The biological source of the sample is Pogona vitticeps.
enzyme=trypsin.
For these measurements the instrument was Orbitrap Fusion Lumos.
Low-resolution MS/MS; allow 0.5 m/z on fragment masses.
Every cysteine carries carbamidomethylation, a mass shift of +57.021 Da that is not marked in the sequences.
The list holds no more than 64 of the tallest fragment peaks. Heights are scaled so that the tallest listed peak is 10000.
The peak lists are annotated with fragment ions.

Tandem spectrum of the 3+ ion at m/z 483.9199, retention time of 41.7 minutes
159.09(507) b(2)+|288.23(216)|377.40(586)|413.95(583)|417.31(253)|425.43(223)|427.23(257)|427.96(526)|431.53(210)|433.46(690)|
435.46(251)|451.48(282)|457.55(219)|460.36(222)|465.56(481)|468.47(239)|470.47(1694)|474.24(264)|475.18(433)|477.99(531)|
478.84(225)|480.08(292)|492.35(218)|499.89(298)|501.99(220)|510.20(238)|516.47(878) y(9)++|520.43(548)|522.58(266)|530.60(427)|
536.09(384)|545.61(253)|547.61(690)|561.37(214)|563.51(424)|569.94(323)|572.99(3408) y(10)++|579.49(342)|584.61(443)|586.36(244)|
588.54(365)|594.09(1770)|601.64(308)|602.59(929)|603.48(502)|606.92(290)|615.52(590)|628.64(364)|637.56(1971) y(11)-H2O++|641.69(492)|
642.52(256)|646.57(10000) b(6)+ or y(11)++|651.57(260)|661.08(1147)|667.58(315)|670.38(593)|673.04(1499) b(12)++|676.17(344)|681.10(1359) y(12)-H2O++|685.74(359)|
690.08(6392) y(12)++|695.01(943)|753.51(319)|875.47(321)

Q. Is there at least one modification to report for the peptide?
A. No modifications to list.

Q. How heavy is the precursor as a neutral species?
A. Taking the proton mass 1.00728 off the m/z and then multiplying by 3 gives 1448.738 Da.

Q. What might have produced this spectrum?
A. ASFLRAQERVADS
P(correct): 0.99

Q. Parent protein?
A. Large ribosomal subunit protein uL18 (RPL5, A0A6J0US51), residues 285 to 297.

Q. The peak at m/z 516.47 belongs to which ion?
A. The peak at m/z 516.47 is assigned to y(9)++, which represents the last 9 residues (RAQERVADS), charge 2+.

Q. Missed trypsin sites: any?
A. 2 in total, after R5 and R9.

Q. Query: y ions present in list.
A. y9, y10 and y12.